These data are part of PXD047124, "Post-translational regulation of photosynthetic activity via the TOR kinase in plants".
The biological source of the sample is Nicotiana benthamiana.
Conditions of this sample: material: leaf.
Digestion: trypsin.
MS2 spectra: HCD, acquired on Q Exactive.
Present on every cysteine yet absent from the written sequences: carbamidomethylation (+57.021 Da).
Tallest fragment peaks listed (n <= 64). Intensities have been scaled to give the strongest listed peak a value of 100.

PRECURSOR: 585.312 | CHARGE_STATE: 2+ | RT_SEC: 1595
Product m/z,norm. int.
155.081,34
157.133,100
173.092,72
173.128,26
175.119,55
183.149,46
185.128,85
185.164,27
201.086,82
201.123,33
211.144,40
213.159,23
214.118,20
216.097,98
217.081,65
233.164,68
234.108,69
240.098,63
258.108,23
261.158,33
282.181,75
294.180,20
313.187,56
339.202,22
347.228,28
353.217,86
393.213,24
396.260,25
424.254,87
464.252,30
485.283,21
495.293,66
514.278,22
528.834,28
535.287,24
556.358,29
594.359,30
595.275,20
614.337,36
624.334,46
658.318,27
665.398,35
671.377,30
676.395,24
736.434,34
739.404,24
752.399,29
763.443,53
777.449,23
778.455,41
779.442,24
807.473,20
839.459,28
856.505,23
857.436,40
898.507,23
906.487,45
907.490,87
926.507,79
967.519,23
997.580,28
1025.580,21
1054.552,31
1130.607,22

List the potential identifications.
ALQPLAAAAEQS
ID confidence: secure, 99%

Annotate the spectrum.
a_2 at 157.133 | b_2 at 185.128 | internal AAA at 214.118 | y_2-H2O at 216.097 | y_2-NH3 at 217.081 | y_2 at 234.108 | internal PLA at 282.181 | b_3 at 313.187 | internal LQP at 339.202 | internal PLAA at 353.217 | b_4-NH3 at 393.213 | internal PLAAA at 424.254 | internal PLAAAA at 495.293 | b_6 at 594.359 | b_7 at 665.398 | b_8 at 736.434 | b_9 at 807.473 | y_9 at 857.436

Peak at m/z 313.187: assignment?
Peak at m/z 313.187, assigned b_3: the first 3 residues (ALQ), charge 1+.

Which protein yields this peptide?
ATP-dependent Clp protease proteolytic subunit (LOC107809867, A0A1S4BMH5, Nicotiana tabacum), residues 286 to 297.

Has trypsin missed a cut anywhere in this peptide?
It has none.